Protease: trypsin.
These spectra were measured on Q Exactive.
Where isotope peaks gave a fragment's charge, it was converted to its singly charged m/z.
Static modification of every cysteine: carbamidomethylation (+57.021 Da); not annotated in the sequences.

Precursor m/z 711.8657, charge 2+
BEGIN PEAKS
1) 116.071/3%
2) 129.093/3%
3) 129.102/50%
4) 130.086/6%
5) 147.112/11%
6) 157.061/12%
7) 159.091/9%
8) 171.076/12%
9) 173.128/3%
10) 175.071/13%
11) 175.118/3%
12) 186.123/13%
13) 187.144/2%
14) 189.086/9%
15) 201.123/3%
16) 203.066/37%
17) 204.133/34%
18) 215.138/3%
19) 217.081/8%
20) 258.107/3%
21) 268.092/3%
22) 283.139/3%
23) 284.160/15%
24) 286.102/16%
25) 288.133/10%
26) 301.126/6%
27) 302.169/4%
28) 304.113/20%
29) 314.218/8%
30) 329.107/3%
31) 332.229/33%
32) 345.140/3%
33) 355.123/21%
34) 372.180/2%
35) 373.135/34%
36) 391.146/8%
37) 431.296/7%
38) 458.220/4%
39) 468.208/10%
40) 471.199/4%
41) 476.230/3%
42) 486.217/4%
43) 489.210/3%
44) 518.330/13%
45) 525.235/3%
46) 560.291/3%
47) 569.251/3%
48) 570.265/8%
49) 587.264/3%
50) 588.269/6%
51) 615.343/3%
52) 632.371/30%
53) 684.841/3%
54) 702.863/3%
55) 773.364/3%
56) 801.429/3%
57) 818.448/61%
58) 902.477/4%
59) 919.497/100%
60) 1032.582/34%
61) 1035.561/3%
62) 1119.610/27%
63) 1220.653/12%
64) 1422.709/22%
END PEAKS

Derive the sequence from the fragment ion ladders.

For the precursor at m/z 711.8657 in charge state 2+, the neutral mass is 1421.717 Da.

y series, C-terminal end first, starting from the mass of water plus a proton (19.018):
y1 147.112: +128.094 = K
y2 204.133: +57.021 = G
y3 332.229: +128.096 = K
y4 431.296: +99.067 = V
y5 518.330: +87.034 = S
y6 632.371: +114.041 = N
y7 818.448: +186.077 = W
y8 919.497: +101.049 = T
y9 1032.582: +113.085 = L/I
y10 1119.610: +87.028 = S
y11 1220.653: +101.043 = T
Mass difference, last y ion to MH+: 202.07 = a mass that would fit A + M, or D + S

b ladder as read from the N-terminus, with a proton (1.007) as the base:
b2 203.066: +202.059 = a mass that would fit A + M, or D + S
b3 304.113: +101.047 = T
b4 391.146: +87.033 = S

The steps fix (202.059 Da)TSLTWNSVKGK, where a mass stands for residues that they leave open. L is written for L/I.

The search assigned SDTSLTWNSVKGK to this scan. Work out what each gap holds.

202.059: SD, 202.059 by calculation
The peptide's calculated mass is 1421.715 Da.

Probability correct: 0.99
Peak annotations:
- 129.102: y1-H2O
- 130.086: y1-NH3
- 147.112: y1
- 159.091: imm(W)
- 171.076: internal TS-H2O
- 173.128: internal SL-CO
- 175.071: a2
- 186.123: y2-H2O
- 187.144: internal LT-CO
- 189.086: internal TS
- 201.123: internal SL
- 203.066: b2
- 204.133: y2
- 215.138: internal LT
- 217.081: internal DT
- 284.160: internal TSL-H2O
- 286.102: b3-H2O
- 288.133: internal TW
- 302.169: internal TSL
- 304.113: b3
- 314.218: y3-H2O
- 332.229: y3
- 373.135: b4-H2O
- 391.146: b4
- 431.296: y4
- 486.217: b5-H2O
- 489.210: internal TWNS
- 518.330: y5
- 587.264: b6-H2O
- 615.343: y6-NH3
- 632.371: y6
- 702.863: prec-H2O^2+
- 801.429: y7-NH3
- 818.448: y7
- 902.477: y8-NH3
- 919.497: y8
- 1032.582: y9
- 1119.610: y10
- 1220.653: y11
- 1422.709: prec